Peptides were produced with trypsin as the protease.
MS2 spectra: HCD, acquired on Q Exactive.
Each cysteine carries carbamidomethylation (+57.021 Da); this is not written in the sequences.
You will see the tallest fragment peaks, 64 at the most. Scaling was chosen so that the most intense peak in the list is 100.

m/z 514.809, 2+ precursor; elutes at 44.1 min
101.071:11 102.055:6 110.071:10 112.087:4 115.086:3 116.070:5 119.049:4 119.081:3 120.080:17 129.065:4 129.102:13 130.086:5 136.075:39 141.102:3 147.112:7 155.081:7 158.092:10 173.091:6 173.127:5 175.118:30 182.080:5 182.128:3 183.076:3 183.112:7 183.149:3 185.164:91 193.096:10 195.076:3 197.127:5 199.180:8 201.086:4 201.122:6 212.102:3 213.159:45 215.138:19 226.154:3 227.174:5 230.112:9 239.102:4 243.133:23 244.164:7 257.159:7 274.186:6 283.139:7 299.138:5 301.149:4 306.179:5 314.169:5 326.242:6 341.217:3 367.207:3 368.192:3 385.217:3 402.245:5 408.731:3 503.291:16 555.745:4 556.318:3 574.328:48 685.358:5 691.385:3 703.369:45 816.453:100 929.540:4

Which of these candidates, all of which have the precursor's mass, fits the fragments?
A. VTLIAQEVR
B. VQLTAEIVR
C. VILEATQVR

Choice C, VILEATQVR. Matched ions (b and y): 4 for A, 4 for B and 11 for C.

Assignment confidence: firm, 99%
Peak labels: 175.118 y1 +R; 274.186 y2 +V; 402.245 y3 +Q; 503.291 y4 +T; 574.328 y5 +A; 703.369 y6 +E; 816.453 y7 +L; 408.731 y7++; 929.540 y8 +I; 213.159 b2 +VI; 326.242 b3 +L; 158.092 y1-NH3; 257.159 y2-NH3; 385.217 y3-NH3; 556.318 y5-H2O; 685.358 y6-H2O; 185.164 a2; 155.081 internal AT-H2O; 173.091 internal AT; 183.076 internal EA-H2O; 199.180 internal IL-CO; 201.086 internal EA; 212.102 internal TQ-H2O; 215.138 internal LE-CO; 227.174 internal IL; 230.112 internal TQ; 243.133 internal LE; 283.139 internal ATQ-H2O; 301.149 internal ATQ; 314.169 internal LEA; 101.071 imm. Q; 102.055 imm. E; 112.087 imm. R-NH3